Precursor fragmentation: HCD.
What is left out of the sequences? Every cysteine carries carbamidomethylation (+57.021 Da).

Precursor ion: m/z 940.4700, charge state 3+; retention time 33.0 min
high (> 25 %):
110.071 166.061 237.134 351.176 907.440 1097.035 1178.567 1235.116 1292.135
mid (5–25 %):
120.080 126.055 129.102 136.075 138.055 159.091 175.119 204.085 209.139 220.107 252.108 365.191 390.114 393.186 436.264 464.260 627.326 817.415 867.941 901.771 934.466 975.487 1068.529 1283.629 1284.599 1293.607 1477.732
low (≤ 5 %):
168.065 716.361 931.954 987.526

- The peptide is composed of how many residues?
  24 residues long.

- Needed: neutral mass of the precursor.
  (m/z − 1.00728) × 3 = 2818.388 Da.

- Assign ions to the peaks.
  175.119 -> y(1) | 817.415 -> y(7) | 987.526 -> y(9) | 1477.732 -> y(13) | 867.941 -> y(15)++ | 931.954 -> y(16)++ | 975.487 -> y(17)++ | 1068.529 -> y(18)++ | 1097.035 -> y(19)++ | 1178.567 -> y(20)++ | 1235.116 -> y(21)++ | 1292.135 -> y(22)++ | 907.440 -> y(23)+++ | 237.134 -> b(2) | 351.176 -> b(3) | 464.260 -> b(4) | 627.326 -> b(5) | 1283.629 -> y(22)-NH3++ | 209.139 -> a(2) | 436.264 -> a(4) | 934.466 -> precursor-H2O+++ | 252.108 -> internal HN | 365.191 -> internal HNL | 110.071 -> imm. H | 136.075 -> imm. Y | 159.091 -> imm. W

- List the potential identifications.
  VHNLYGWSQTRPTYEAVQEVTGQR, probability 0.99